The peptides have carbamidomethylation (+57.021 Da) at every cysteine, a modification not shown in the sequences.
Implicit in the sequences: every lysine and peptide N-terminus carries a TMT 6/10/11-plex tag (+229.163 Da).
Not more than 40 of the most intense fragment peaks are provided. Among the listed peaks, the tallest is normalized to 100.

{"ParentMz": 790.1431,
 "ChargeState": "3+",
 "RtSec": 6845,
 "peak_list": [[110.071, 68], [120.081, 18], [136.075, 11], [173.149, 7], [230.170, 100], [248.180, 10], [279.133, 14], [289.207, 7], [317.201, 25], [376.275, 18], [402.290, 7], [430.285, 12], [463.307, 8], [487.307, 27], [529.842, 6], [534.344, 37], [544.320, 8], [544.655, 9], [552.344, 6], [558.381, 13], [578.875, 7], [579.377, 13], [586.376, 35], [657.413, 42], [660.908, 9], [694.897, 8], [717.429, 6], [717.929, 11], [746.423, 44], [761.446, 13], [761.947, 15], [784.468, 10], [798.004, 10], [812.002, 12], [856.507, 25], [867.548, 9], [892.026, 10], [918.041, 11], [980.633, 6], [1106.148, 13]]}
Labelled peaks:
intact tag	230.170
a1	289.207
b1	317.201
y1	376.275
a2	402.290
b2	430.285
y2	463.307
b3	487.307
y3	534.344
y6²⁺	552.344
a4	558.381
b4	586.376
b5	657.413
y9²⁺	694.897
y5	746.423
precursor-NH3³⁺	784.468
b12²⁺	812.002
y12²⁺	856.507
b7	867.548
y13²⁺	892.026
b14²⁺	918.041
b8	980.633
Peptide matches:
* SLGVAPLLGNNKPDASK (high, 99%)
Modifications: only the fixed ones
Elemental formula: C97[13C]12H185N24[15N]3O30
Mass error: -0.8 ppm
Intensity explained: 65%
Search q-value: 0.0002
Organism: Mus musculus
Order not fixed by the main ion series: P6-L7, G9-N11, P13-D14

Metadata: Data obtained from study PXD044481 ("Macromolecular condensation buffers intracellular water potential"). Derived from Mus musculus. Sample conditions: material: primary lung fibroblasts; tmt channels: control, hypoosmotic, hyperosmotic, low temperature, high temperature (duplicates) mixed in one run. Enzyme: trypsin. Precursors were fragmented using HCD; instrument: Q Exactive.